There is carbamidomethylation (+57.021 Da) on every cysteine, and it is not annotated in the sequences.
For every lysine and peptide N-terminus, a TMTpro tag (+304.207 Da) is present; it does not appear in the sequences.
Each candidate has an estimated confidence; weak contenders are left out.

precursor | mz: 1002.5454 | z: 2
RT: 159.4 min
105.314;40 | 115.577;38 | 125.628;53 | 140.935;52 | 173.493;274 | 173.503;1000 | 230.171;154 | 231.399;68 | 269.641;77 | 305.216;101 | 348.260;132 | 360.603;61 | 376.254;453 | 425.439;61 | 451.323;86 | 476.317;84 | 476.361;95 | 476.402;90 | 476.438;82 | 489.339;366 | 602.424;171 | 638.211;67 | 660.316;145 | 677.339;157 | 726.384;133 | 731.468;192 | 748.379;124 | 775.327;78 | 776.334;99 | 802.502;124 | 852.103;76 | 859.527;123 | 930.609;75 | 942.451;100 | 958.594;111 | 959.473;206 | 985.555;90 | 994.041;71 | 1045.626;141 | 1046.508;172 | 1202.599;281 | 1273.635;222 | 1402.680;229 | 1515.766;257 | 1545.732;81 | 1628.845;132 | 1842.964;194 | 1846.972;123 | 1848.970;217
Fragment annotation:
677.339 → y6
748.379 → y7 +A
959.473 → y9 +PN
1046.508 → y10 +S
1202.599 → y12 +GV
1273.635 → y13 +A
1402.680 → y14 +E
1515.766 → y15 +L
1628.845 → y16 +L
376.254 → b1 +A
489.339 → b2 +L
602.424 → b3 +L
731.468 → b4 +E
802.502 → b5 +A
859.527 → b6 +G
958.594 → b7 +V
1045.626 → b8 +S
660.316 → y6-NH3
942.451 → y9-NH3
348.260 → a1
994.041 → prec-NH3²⁺
305.216 → intact tag
Top hit: ALLEAGVSPNAPNSFGR - 99%
Theoretical neutral mass: 2003.0761 Da | Error: +0.1 ppm | Backbone bonds with an ion: 10 of 16 | Stretches of unproven order: P9-N10, P12-R17

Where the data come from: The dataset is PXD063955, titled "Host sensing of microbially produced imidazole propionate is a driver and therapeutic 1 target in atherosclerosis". Taxon: Mus musculus. Enzyme: trypsin. The fragmentation method was HCD, and the measurements were made on Orbitrap Fusion.